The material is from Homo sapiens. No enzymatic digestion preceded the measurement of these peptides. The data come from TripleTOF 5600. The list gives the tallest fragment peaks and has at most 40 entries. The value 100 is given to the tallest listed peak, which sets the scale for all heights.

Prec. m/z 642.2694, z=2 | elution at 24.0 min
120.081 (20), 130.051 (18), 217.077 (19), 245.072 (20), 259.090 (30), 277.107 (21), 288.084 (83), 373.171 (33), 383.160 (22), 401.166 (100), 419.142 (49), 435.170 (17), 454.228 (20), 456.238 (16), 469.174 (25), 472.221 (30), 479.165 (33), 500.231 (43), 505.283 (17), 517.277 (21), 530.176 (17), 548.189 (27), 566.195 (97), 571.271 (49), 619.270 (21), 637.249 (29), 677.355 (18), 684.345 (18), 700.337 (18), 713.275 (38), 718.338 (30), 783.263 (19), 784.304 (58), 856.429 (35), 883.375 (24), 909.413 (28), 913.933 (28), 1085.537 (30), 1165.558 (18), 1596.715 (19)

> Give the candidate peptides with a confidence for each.
DGDLVAFSSDEE
Estimated confidence: high, 99%
Lower-ranked matches: none found

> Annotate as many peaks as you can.
| m/z | ion |
|---|---|
| 120.08 | imm F |
| 130.05 | y1-H2O+ |
| 259.09 | y2-H2O+ |
| 277.11 | y2+ |
| 288.08 | b3+ |
| 373.17 | a4+ |
| 383.16 | b4-H2O+ |
| 401.17 | b4+ |
| 419.14 | int. SSDE |
| 479.17 | y4+ |
| 500.23 | b5+ |
| 548.19 | y5-H2O+ |
| 566.20 | y5+ |
| 571.27 | b6+ |
| 700.34 | b7-H2O+ |
| 713.28 | y6+ |
| 718.34 | b7+ |
| 784.30 | y7+ |
| 883.38 | y8+ |

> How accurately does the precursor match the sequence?
The deviation from the calculated m/z of 642.2673 is +3.2 ppm.

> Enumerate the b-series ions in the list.
b3, b4, b5, b6 and b7.